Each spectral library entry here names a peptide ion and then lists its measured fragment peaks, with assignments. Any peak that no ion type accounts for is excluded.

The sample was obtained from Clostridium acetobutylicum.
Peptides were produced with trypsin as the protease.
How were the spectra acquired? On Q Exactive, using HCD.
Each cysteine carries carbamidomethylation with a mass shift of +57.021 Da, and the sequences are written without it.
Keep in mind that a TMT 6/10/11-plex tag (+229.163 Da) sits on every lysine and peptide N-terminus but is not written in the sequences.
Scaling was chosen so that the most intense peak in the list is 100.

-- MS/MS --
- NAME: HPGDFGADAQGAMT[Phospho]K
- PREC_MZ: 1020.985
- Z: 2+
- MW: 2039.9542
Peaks
230.169	40 <cleaved tag>
270.108	2 <int PGD>
339.233	15 <a1>
367.228	56 <b1>
376.274	19 <y1>
459.311	7 <y2-H3PO4>
521.301	2 <b3>
590.351	4 <y3-H3PO4>
636.328	17 <b4>
661.388	3 <y4-H3PO4>
718.410	7 <y5-H3PO4>
788.878	7 <y14-H3PO4²⁺>
816.387	2 <y5>
846.463	3 <y6-H3PO4>
893.433	2 <b7-H2O>
917.504	11 <y7-H3PO4>
971.992	100 <prec-H3PO4²⁺>
1015.485	2 <y7>
1026.479	11 <b8>
1032.530	3 <y8-H3PO4>
1097.504	2 <b9>
1160.594	2 <y10-H3PO4>
1282.605	2 <b11>
1307.655	8 <y11-H3PO4>
1353.628	2 <b12>
1405.655	3 <y11>
1484.679	2 <b13>
1567.698	3 <b14-H3PO4>
1568.706	3 <b14-H3PO4 M+1>
1576.755	20 <y14-H3PO4>
Conf.: near certain